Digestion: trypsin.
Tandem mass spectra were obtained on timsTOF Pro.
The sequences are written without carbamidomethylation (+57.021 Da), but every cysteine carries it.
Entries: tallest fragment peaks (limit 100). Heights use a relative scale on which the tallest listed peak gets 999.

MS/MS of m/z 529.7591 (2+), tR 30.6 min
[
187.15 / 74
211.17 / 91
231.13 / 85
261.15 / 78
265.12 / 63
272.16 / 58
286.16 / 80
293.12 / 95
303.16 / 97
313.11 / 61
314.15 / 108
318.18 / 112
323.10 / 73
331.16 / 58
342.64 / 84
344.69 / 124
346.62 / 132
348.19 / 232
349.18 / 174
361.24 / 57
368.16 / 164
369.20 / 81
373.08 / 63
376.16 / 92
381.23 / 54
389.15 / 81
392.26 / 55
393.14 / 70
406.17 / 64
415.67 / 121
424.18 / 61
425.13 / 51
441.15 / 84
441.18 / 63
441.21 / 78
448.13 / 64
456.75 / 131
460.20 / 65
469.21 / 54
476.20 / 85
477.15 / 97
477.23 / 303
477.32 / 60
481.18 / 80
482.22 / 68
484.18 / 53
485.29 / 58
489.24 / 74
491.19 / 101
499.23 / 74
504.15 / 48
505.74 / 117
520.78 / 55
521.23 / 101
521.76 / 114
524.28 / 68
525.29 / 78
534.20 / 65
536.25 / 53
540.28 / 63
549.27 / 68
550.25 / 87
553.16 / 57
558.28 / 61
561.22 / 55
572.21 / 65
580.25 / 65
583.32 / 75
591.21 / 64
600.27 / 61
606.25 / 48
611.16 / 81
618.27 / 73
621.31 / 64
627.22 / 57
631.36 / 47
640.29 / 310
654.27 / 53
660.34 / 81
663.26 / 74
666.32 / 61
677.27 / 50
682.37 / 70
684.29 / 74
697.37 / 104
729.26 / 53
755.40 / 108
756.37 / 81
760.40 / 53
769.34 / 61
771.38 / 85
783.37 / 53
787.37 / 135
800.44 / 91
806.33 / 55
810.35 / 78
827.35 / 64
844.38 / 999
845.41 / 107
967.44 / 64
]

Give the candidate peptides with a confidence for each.
TLGFYESNK (99%)

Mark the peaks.
844.38,y7
640.29,y5
477.23,y4
348.19,y3
368.16,internal GFY
787.37,y6
261.15,y2
460.20,y4-NH3
827.35,y7-NH3
769.34,y6-H2O
272.16,b3
331.16,y3-NH3

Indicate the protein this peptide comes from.
Interleukin-27 subunit beta-like (ebi3, A0A8C1VCE2, Cyprinus carpio), residues 265 to 273.

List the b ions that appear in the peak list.
b3.